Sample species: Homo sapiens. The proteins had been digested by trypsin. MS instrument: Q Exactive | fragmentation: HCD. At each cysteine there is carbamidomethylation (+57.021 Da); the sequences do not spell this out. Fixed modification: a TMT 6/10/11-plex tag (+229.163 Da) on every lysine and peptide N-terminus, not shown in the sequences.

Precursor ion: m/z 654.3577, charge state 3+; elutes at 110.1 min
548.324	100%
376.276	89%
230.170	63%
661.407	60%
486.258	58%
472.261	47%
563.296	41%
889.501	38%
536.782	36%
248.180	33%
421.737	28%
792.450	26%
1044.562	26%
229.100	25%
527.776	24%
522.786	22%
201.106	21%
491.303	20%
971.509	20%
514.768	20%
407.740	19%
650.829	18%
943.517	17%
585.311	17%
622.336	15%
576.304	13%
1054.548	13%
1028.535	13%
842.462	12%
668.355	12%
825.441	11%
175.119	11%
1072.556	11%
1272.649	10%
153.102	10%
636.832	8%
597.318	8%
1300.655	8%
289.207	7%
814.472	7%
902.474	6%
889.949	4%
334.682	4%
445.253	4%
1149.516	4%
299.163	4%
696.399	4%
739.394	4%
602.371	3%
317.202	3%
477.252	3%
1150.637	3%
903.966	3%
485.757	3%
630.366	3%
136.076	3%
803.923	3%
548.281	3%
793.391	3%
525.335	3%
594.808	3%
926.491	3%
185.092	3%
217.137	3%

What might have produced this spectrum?
#1 RVGNGEETPMIGDK: almost certain

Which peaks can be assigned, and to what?
mz,ion
548.324,y3
376.276,y1
230.170,tag ion
661.407,y4
486.258,b7^2
889.501,y6
536.782,b8^2
421.737,b6^2
792.450,y5
1044.562,a8
229.100,int(PM)
527.776,b8-18^2
201.106,int(PM-28)
491.303,y2
971.509,b7
650.829,b10^2
943.517,a7
585.311,b9^2
576.304,b9-18^2
1054.548,b8-18
842.462,b6
825.441,b6-17
1072.556,b8
1272.649,a10
1300.655,b10
814.472,a6
445.253,y6^2
696.399,b5-17
477.252,b7-18^2
793.391,b13^2
525.335,b3-17

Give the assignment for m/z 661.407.
The identity of the m/z 661.407 peak is y4: the last 4 residues (IGDK), charge 1+.

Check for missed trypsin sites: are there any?
No cut occurred after R1, so the count is 1.